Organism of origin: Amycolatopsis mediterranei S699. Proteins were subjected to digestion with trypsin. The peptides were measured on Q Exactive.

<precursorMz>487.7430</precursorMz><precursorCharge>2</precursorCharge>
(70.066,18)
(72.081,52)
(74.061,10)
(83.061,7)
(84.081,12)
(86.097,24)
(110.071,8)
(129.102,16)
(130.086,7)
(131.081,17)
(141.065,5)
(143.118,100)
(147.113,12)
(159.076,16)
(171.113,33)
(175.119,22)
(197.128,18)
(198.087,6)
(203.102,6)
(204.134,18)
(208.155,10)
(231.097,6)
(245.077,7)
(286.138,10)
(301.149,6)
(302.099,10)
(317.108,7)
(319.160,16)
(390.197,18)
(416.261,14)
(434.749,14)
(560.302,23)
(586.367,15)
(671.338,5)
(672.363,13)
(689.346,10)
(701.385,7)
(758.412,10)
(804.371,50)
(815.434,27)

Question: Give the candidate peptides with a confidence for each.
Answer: {"AVDEGLADGK": "99%"}

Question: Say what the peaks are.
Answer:
mz,ion
147.113,y1
204.134,y2
319.160,y3
390.197,y4
560.302,y6
689.346,y7
804.371,y8
171.113,b2
286.138,b3
129.102,y1-H2O
130.086,y1-NH3
301.149,y3-H2O
671.338,y7-H2O
143.118,a2
245.077,int(DE)
302.099,int(DEG)
72.081,imm. V
84.081,imm. K-NH3
86.097,imm. L/I

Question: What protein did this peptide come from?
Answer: Glutamyl-tRNA(Gln) amidotransferase subunit A (gatA, A0A9R0NT75), residues 58 to 67.

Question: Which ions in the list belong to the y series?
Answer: y1, y2, y3, y4, y6, y7 and y8.

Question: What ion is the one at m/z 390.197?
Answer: m/z 390.197 = y4; the last 4 residues (ADGK), charge 1+.

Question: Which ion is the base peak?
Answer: The peak at m/z 143.118 is a2: the first 2 residues (AV), charge 1+, minus CO.